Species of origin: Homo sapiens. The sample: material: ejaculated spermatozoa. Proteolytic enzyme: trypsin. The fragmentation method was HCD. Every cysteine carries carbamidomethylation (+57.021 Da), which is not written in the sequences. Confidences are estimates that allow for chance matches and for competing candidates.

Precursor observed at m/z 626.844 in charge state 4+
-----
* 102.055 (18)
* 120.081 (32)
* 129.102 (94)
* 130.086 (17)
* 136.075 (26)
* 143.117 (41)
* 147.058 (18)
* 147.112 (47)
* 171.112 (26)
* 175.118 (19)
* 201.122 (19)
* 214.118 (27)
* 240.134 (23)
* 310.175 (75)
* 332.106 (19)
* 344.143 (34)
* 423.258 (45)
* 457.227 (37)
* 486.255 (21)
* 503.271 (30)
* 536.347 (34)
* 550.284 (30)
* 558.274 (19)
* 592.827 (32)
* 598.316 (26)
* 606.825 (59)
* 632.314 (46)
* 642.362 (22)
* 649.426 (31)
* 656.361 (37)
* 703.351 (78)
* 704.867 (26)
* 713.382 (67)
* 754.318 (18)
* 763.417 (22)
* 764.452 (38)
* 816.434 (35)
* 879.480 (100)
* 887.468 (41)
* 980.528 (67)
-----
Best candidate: KELDDKLEQLVNVTDDLLIYK, very strong
PTMs: none
Molecular formula: C112H186N26O38
Monoisotopic mass: 2503.3421 Da
Share of listed intensity explained: 68%
Backbone bonds with an ion: 13 of 20
Protein match: Tektin-1 (TEKT1, Q969V4)
Organism: Homo sapiens
Measured neutral mass: 2503.347 Da
Residues the ladder does not order: K1-D4, D5-Q9
Peak labels: 147.112 is y1, 310.175 is y2, 423.258 is y3, 536.347 is y4, 649.426 is y5, 764.452 is y6, 879.480 is y7, 980.528 is y8, 486.255 is b4, 550.284 is b9++, 606.825 is b10++, 656.361 is b11++, 713.382 is b12++, 129.102 is y1-H2O, 130.086 is y1-NH3, 240.134 is b2-H2O, 598.316 is b10-NH3++, 704.867 is b12-NH3++, 201.122 is int. VT, 214.118 is int. VN, 332.106 is int. TDD, 344.143 is int. LDD, 457.227 is int. DDLL, 102.055 is imm(E), 136.075 is imm(Y)